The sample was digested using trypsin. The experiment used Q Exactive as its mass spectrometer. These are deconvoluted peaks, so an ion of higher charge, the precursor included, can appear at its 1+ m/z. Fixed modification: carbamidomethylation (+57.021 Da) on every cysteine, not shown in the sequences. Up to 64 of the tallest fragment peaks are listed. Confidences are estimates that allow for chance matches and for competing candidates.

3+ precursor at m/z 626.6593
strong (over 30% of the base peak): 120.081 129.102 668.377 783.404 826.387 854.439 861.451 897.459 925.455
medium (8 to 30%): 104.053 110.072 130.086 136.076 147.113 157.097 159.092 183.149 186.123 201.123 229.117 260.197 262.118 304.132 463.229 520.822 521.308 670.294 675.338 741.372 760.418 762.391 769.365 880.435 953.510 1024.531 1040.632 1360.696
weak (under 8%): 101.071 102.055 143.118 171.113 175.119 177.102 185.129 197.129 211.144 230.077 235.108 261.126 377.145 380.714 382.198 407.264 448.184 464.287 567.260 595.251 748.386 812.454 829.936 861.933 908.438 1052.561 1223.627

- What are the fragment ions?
  147.113 [y1 +K], 260.197 [y2 +L], 407.264 [y3 +F], 464.287 [y4 +G], 521.308 [y5 +G], 668.377 [y6 +F], 783.404 [y7 +D], 854.439 [y8 +A], 953.510 [y9 +V], 1223.627 [y12 +GNV], 1360.696 [y13 +H], 157.097 [b2 +GV], 304.132 [b3 +M[Oxidation]], 826.387 [b8], 925.455 [b9 +V], 463.229 [b9(2+)], 1024.531 [b10 +V], 130.086 [y1-NH3], 762.391 [b8-CH4SO], 908.438 [b9-NH3], 129.102 [a2], 897.459 [a9], 143.118 [int(VA-CO)], 171.113 [int(VA)], 261.126 [int(M[Oxidation]L)], 262.118 [int(FGG)], 377.145 [int(DFGG)], 104.053 [imm. M], 110.072 [imm. H], 120.081 [imm. F]

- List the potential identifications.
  {"GVM[Oxidation]LTHGNVVADFGGFLK": "near certain, 99%"}

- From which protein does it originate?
  Long-chain-fatty-acid--CoA ligase 6 (acsl6, A0AC58IBQ5), residues 309 to 326.

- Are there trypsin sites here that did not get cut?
  Missed sites: 0.

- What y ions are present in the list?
  y1, y2, y3, y4, y5, y6, y7, y8, y9, y12 and y13.